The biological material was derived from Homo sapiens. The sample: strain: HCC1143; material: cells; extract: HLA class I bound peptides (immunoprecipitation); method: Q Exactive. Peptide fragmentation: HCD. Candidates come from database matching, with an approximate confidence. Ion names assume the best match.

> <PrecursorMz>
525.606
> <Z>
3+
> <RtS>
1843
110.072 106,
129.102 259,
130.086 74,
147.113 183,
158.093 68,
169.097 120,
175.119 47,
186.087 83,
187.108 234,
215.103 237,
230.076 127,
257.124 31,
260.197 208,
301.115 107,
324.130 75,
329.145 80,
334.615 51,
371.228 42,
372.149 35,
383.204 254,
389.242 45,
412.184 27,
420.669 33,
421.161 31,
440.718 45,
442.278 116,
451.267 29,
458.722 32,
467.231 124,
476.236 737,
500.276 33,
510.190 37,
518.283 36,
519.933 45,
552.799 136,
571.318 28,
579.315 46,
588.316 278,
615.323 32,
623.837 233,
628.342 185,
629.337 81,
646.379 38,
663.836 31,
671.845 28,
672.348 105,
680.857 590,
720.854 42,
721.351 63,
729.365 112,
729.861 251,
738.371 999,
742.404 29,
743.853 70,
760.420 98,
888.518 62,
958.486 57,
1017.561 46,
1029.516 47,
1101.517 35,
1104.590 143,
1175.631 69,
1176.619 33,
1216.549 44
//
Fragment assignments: y1-H2O 129.102; y1-NH3 130.086; y1 147.113; internal NA-CO 158.093; internal NA 186.087; a2 187.108; b2 215.103; internal DN 230.076; internal NAA 257.124; y2 260.197; internal DNA 301.115; b3 329.145; y3-H2O 371.228; internal DNAA 372.149; y3 389.242; y4-H2O 500.276; y4 518.283; p-NH3 3+ 519.933; y9 2+ 552.799; y10-H2O 2+ 579.315; y10 2+ 588.316; y11-NH3 2+ 615.323; y11 2+ 623.837; y5 646.379; y12-NH3 2+ 672.348; y12 2+ 680.857; y13-H2O 2+ 729.365; y13-NH3 2+ 729.861; y13 2+ 738.371; y6-H2O 742.404; y6 760.420; y7 888.518; y8 1017.561; y9 1104.590; y10 1175.631
Best hit: VDNAASEKNKEELK
How sure: near certain
Mods: none; Formula: C65H111N19O26; Calculated monoisotopic mass: 1573.7948 Da; Bond coverage: 13 of 13; Order taken from the database: none